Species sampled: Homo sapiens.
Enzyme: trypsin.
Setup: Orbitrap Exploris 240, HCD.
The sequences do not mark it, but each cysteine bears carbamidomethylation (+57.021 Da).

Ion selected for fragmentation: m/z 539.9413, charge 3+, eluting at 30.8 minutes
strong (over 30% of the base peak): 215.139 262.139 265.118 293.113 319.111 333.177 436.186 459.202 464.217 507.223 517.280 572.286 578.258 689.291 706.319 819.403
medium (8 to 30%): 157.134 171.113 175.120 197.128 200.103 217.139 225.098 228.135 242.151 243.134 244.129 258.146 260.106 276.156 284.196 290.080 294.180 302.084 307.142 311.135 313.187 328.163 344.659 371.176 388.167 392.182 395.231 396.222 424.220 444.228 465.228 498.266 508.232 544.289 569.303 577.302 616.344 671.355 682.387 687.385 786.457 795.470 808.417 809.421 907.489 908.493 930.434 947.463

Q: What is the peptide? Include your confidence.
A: MQQALVQLQAACEK
Assignment confidence: 99%
Runners-up: n/a

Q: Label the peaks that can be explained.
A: 578.258 = y_5+, 572.286 = b_5+, 706.319 = y_6+, 459.202 = b_4+, 819.403 = y_7+, 689.291 = y_6-NH3+, 507.223 = y_4+, 436.186 = y_3+, 671.355 = b_6+, 284.196 = internal-ALV, 260.106 = b_2+, 388.167 = b_3+, 930.434 = y_8-NH3+, 313.187 = internal-QAL, 465.228 = y_8-H2O++, 276.156 = y_2+, 258.146 = y_2-H2O+, 544.289 = a_5+, 328.163 = internal-QQA, 344.659 = y_6-H2O++, 947.463 = y_8+

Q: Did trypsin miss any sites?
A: There are none.

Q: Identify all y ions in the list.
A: y2, y3, y4, y5, y6, y7 and y8.

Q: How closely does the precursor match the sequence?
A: The theoretical m/z is 539.9411, which gives an error of +0.4 ppm.

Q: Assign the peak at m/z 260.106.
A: m/z 260.106 is assigned as b_2+, that is, the first 2 residues (MQ), charge 1+.